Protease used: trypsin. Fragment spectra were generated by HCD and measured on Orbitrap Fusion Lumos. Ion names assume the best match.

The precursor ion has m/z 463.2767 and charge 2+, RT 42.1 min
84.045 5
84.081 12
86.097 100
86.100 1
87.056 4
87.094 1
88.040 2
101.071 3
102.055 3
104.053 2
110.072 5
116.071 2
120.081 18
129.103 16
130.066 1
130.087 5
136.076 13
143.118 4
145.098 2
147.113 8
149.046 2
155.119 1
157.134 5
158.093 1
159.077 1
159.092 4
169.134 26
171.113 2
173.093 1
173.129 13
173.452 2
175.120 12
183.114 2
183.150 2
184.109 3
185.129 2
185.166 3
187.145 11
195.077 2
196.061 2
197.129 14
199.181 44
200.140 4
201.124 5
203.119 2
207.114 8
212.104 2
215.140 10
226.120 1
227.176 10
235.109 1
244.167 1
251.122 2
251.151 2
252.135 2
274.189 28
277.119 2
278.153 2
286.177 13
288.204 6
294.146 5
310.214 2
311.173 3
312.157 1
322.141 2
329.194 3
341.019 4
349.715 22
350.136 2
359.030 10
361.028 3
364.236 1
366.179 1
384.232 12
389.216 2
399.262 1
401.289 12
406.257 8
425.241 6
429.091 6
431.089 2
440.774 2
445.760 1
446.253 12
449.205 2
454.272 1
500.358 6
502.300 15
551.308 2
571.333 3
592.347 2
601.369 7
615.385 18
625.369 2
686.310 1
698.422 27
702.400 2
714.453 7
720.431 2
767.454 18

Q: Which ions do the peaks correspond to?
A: 175.120: y1 +R, 288.204: y2 +L, 401.289: y3 +L, 500.358: y4 +V, 615.385: y5 +D, 714.453: y6 +V, 406.257: y7^2 +P, 212.104: b2 +NP, 311.173: b3 +V, 158.093: y1-NH3, 195.077: b2-NH3, 294.146: b3-NH3, 87.056: a1, 184.109: a2, 454.272: precursor-H2O^2, 312.157: int. PVD, 86.097: imm. L/I, 88.040: imm. D

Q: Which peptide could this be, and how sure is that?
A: NPVDVLLR, probability 99%
Likely interfering peptide: IIPVIDVR, 2+, precursor 462.80. Ions: 227.176: b2, 274.189: y2, 389.216: y3, 502.300: y4, 601.369: y5, 698.422: y6